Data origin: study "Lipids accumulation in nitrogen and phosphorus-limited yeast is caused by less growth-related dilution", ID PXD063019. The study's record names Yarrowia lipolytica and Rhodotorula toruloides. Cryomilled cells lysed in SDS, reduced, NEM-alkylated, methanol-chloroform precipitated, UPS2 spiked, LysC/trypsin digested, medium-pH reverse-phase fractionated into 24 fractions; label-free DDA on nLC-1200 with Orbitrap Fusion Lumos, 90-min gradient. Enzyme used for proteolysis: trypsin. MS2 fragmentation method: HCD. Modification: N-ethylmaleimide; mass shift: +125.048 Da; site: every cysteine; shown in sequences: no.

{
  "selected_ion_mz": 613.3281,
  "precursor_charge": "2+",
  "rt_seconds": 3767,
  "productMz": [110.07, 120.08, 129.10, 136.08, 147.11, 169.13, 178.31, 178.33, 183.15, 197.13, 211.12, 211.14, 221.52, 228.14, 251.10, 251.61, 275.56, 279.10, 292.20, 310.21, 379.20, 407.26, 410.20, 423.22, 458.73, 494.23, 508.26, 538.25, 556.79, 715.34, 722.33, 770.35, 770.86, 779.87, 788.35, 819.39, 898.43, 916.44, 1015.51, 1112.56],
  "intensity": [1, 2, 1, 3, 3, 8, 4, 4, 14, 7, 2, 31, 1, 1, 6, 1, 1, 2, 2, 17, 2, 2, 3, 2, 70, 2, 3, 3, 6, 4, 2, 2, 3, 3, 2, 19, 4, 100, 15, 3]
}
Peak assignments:
mz,ion
129.10,y1-18
147.11,y1
169.13,internal PV-28
183.15,a2
197.13,internal PV
211.14,b2
292.20,b3-18
310.21,b3
379.20,y3
407.26,b4
410.20,y7^2
423.22,internal PPLD
458.73,y8^2
494.23,y4
508.26,y9^2
556.79,y10^2
722.33,y6
819.39,y7
898.43,y8-18
916.44,y8
1015.51,y9
1112.56,y10
Rank 1: LPVPPLDDTMK
Match confidence: 99%
Next best: none
Chemical formula: C55H92N12O17S
Matched intensity: 87%
Bonds covered: 8 of 10